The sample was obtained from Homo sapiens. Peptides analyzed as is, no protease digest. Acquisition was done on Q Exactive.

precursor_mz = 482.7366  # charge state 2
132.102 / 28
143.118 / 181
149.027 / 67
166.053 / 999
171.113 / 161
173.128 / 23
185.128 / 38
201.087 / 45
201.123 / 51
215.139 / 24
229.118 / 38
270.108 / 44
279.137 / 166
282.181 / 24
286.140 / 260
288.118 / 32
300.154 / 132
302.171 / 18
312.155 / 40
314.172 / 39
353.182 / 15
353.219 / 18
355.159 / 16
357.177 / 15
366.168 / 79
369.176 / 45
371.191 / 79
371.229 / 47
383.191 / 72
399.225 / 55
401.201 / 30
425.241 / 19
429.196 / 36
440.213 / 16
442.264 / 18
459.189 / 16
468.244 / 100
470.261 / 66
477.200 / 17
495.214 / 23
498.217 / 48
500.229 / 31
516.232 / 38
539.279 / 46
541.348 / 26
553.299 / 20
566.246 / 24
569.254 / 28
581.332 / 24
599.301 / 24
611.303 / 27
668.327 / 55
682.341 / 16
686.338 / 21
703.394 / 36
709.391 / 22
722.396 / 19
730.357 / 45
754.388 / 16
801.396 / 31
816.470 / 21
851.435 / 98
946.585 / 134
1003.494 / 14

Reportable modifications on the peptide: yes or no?
Yes: oxidation on M9.

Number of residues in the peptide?
9 amino acid residues.

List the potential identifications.
  VADLAESIM[+15.9949], 0.95

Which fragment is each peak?
  166.053 y(1)
  286.140 b(3)
  143.118 a(2)
  279.137 y(2)
  171.113 b(2)
  300.154 int ADL
  366.168 y(3)
  371.191 int ADLA
  470.261 b(5)
  399.225 b(4)
  668.327 b(7)-H2O
  201.123 int SI
  371.229 a(4)
  730.357 y(7)-CH4SO
  201.087 int AE
  270.108 int AES-H2O
  314.172 int LAE
  229.118 int DL
  185.128 int LA
  429.196 int DLAE
  288.118 int AES
  801.396 y(8)-CH4SO
  401.201 int LAES
  599.301 b(6)
  566.246 y(5)
  215.139 y(2)-CH4SO
  495.214 y(4)
  173.128 int SI-CO
  686.338 b(7)
  442.264 a(5)
  302.171 y(3)-CH4SO
  477.200 y(4)-H2O

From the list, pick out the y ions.
y1, y2, y3, y4 and y5.

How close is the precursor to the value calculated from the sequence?
The expected m/z is 482.7364, making the error +0.4 ppm.

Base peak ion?
It is y(1) at m/z 166.053: the last residue (M), charge 1+.

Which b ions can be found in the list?
b2, b3, b4, b5, b6 and b7.